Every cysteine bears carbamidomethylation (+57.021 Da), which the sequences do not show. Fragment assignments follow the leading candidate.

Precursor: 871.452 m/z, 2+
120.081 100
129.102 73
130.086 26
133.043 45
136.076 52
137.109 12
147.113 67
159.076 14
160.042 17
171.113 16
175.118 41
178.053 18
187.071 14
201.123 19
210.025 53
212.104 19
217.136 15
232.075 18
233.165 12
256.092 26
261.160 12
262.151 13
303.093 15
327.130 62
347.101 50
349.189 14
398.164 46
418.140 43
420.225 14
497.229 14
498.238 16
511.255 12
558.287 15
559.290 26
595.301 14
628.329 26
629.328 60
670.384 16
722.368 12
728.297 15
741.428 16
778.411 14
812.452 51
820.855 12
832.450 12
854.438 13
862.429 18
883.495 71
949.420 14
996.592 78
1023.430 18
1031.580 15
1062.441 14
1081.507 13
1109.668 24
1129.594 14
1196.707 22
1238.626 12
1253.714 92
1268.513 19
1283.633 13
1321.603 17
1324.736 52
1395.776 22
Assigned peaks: [(147.11, "y1"), (670.38, "y6"), (741.43, "y7"), (812.45, "y8"), (883.50, "y9"), (996.59, "y10"), (1109.67, "y11"), (1196.71, "y12"), (1253.71, "y13"), (1324.74, "y14"), (1395.78, "y15"), (778.41, "y16^2+"), (187.07, "b2"), (347.10, "b3"), (418.14, "b4"), (129.10, "y1-H2O"), (130.09, "y1-NH3"), (728.30, "b8-H2O"), (159.08, "a2"), (862.43, "precursor-H2O^2+"), (133.04, "Imm-C(cam)")]
Hits:
- DACAAGSLLAAAHTATIK - very strong
Modified residues: only the fixed ones
Elemental formula: C73H124N22O25S
Monoisotopic mass: 1740.8829 Da
Matched intensity: 46%
Bond coverage: 12 of 17
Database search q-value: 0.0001
Residues whose order the peaks leave open: D1-A2, H13-I17

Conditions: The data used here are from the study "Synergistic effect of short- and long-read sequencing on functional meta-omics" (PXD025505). The study compares short-read, long-read and hybrid metagenomic assemblies for gene and protein prediction. For one human fecal sample from a healthy volunteer, metatranscriptomic and metaproteomic data were used to check the metagenome-based protein predictions. The single metaproteomic run is searched against the predicted protein databases. The sample: organism: human gut metagenome; material: feces; clinical group: healthy; extract: protein fraction from sequential DNA/RNA/protein extraction, in-gel tryptic digest. Proteins were cut into peptides with trypsin. Which instrument? Q Exactive HF.